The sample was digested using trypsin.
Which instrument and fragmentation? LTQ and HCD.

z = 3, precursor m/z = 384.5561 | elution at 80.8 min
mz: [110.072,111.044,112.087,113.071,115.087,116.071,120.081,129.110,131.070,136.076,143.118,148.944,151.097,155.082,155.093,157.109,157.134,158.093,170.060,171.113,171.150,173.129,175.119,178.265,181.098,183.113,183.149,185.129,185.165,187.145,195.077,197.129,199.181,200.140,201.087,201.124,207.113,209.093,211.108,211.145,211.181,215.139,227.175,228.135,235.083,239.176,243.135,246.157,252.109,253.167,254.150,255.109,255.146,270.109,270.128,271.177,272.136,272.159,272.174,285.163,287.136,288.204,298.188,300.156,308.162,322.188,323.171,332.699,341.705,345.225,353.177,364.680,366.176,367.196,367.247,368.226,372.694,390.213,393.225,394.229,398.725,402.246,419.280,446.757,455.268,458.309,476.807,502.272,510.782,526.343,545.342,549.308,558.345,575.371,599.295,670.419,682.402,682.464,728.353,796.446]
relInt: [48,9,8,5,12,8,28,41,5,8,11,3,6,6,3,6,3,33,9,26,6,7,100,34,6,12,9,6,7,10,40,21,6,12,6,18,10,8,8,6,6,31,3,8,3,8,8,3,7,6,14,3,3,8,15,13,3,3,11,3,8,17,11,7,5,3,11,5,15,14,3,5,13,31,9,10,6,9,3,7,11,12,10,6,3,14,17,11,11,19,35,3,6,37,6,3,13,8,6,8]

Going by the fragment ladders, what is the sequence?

The 3+ precursor ion, m/z 384.5561, has neutral mass 1150.646 Da.

y series, read from the C-terminus, beginning at water plus a proton (19.018):
y1 175.119: +156.101 = R
y2 288.204: +113.085 = L/I
y3 345.225: +57.021 = G
y4 458.309: +113.084 = L/I
y5 545.342: +87.033 = S
y6 682.402: +137.060 = H
y7 796.446: +114.044 = N
Step from the last y ion to MH+: 355.21 = an unassigned stretch

These singly charged ions give only part of the sequence: <355.21>NHSLGLR. L stands for leucine or isoleucine, which have the same mass.

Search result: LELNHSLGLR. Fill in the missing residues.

Gap 355.21 -> LEL (355.211)
Its calculated mass is 1150.646 Da, and the precursor gives 1150.646.

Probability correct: 99%
Annotation: imm H = 110.072, imm R-NH3 = 112.087, y1-H2O = 157.109, y1-NH3 = 158.093, y1 = 175.119, a2 = 215.139, b2 = 243.135, y2-NH3 = 271.177, y2 = 288.204, y6-H2O++ = 332.699, y6++ = 341.705, y3 = 345.225, y7-NH3++ = 390.213, y7++ = 398.725, y8-NH3++ = 446.757, y8++ = 455.268, y4 = 458.309, y9-H2O++ = 510.782, y5 = 545.342, y6 = 682.402, y7 = 796.446